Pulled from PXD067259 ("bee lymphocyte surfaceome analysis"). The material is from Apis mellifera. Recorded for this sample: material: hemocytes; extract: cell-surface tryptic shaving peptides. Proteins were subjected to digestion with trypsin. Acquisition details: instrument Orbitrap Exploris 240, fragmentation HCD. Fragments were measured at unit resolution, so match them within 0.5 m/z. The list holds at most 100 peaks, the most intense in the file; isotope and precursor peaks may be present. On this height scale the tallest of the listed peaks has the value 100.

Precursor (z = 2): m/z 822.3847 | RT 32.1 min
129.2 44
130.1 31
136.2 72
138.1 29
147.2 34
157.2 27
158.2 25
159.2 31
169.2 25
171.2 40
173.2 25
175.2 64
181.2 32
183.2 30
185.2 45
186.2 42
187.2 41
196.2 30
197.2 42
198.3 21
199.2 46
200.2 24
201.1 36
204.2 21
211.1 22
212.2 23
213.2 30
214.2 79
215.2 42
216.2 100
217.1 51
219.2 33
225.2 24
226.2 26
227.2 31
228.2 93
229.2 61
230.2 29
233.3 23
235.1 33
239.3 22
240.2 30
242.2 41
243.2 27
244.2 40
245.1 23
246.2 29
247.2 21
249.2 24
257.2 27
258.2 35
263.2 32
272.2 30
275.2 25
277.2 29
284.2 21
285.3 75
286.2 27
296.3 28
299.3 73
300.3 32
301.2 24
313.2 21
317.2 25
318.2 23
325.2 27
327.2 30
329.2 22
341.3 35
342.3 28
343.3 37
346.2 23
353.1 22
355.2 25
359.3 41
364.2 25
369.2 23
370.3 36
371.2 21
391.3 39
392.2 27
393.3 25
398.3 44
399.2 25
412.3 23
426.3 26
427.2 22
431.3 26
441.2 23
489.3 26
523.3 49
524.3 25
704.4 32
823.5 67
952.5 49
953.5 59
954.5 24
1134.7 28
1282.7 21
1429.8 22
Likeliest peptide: SQFDTISNIDNYAR 60%; or none of these 40%
Fragment annotation: y1+ (175.2) | y2+ (246.2) | y4+ (523.3) | y8+ (952.5) | b2+ (216.2) | y1-H2O+ (157.2) | y2-H2O+ (228.2) | y3-H2O+ (391.3) | b2-NH3+ (199.2) | b3-NH3+ (346.2) | imm. Y (136.2)